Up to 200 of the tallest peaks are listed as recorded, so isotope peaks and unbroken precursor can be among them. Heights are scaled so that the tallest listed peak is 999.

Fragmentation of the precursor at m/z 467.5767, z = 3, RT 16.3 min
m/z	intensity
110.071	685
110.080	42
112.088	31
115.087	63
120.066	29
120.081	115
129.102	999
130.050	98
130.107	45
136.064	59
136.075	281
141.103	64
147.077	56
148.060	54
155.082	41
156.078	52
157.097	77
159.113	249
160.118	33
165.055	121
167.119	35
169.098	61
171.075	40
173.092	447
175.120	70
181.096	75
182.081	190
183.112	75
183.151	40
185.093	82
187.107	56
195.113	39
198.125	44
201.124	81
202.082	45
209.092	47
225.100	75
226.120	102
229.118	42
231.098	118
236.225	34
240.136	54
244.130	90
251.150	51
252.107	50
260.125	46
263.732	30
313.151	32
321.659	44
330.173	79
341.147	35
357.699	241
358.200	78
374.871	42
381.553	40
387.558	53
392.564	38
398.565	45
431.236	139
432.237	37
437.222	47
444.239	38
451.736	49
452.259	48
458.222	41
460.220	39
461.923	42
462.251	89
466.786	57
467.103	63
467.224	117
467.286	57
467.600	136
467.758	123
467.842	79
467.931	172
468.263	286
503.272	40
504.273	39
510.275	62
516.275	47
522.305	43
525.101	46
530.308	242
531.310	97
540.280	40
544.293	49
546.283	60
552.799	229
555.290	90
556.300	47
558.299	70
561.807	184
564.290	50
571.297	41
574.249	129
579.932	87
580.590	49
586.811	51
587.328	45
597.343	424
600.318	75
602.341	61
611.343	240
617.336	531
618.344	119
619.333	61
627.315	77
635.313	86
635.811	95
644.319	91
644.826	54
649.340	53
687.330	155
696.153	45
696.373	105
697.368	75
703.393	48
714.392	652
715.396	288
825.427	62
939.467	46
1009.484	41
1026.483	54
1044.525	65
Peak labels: 112.088 (imm R-NH3) | 130.050 (y1-NH3) | 147.077 (y1) | 201.124 (a2) | 229.118 (b2) | 341.147 (int NEP) | 357.699 (y6++) | 358.200 (y6++ isotope) | 431.236 (y3) | 432.237 (y3 isotope) | 444.239 (b4) | 530.308 (y4) | 531.310 (y4 isotope) | 540.280 (b5-H2O) | 555.290 (b10-NH3++) | 586.811 (y10++) | 600.318 (y5-NH3) | 617.336 (y5) | 618.344 (y5 isotope) | 635.313 (y11-H2O++) | 635.811 (y11-NH3++) | 644.319 (y11++) | 644.826 (y11++ isotope) | 687.330 (b6) | 696.373 (y6-H2O) | 697.368 (y6-NH3) | 714.392 (y6) | 715.396 (y6 isotope) | 825.427 (y7-H2O) | 939.467 (y8-H2O)
Likeliest peptide: LDKSNEPSVRQQ
Match confidence: almost certain
Mods: none; Elemental formula: C57H97N19O22; Theoretical neutral mass: 1399.7056 Da; Matched intensity: 29%; Backbone bonds with an ion: 8 of 11; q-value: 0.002; Precursor neutral mass: 1399.708 Da; Order not fixed by the main ion series: K3-S4, N5-E6, R10-Q11

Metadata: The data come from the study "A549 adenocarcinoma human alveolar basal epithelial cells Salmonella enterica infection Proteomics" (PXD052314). The study's record names Escherichia coli and Homo sapiens. Conditions of this sample: strain: A549; material: cells. Undigested sample; no protease applied. Instrument: Orbitrap Exploris 480, HCD.